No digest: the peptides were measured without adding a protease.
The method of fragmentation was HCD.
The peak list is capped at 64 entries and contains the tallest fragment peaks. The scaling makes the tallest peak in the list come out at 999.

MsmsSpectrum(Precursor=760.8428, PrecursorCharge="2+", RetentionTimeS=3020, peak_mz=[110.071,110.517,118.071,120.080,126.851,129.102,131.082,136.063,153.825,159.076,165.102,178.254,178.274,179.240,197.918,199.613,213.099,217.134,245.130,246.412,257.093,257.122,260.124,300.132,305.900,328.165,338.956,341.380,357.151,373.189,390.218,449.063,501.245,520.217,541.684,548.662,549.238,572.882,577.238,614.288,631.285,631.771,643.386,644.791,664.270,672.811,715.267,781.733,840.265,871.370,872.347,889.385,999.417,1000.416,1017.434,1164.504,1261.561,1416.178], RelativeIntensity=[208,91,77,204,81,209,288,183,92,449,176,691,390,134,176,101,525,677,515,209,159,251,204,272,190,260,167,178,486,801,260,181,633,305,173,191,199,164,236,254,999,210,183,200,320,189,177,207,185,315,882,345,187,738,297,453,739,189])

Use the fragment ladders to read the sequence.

In neutral form, the 2+ precursor at m/z 760.8428 has a mass of 1519.671 Da.

y ladder, read from the C-terminal end, beginning with water plus a proton (19.018):
y2 213.099: +194.081 = possibly G + H
y3 300.132: +87.033 = S
y4 357.151: +57.019 = G
y5 520.217: +163.066 = Y
y6 577.238: +57.021 = G
y7 664.270: +87.032 = S
y9 889.385: +225.115 = possibly P + Q
y10 1017.434: +128.049 = Q
y11 1164.504: +147.070 = F
y12 1261.561: +97.057 = P
Last y -> MH+ (whole peptide): 259.12 = possibly C + R, or K + M, or M + Q

Reading the b ions from the N-terminus, with a proton (1.007) as the start:
b2 159.076: +158.069 = possibly A + S, or G + T
b3 260.124: +101.048 = T

Partial sequence: [158.069 Da]TPFQ[225.115 Da]SGYGS[194.081 Da].

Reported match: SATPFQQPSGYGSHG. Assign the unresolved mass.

SA accounts for the 158.069 gap (calc. 158.069).
QP accounts for the 225.115 gap (calc. 225.111).
HG accounts for the 194.081 gap (calc. 194.080).
Total: 1519.669 Da calculated, 1519.671 Da from the precursor.

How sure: very high
Fragment annotation: 213.099 is y2 | 300.132 is y3 | 357.151 is y4 | 520.217 is y5 | 577.238 is y6 | 664.270 is y7 | 889.385 is y9 | 1017.434 is y10 | 1164.504 is y11 | 1261.561 is y12 | 631.285 is y12(2+) | 159.076 is b2 | 260.124 is b3 | 871.370 is y9-H2O | 872.347 is y9-NH3 | 999.417 is y10-H2O | 1000.416 is y10-NH3 | 672.811 is y13-H2O(2+) | 614.288 is b6-H2O | 131.082 is a2 | 217.134 is internal PF-CO | 245.130 is internal PF | 373.189 is internal PFQ | 501.245 is internal PFQQ | 110.071 is imm H | 120.080 is imm F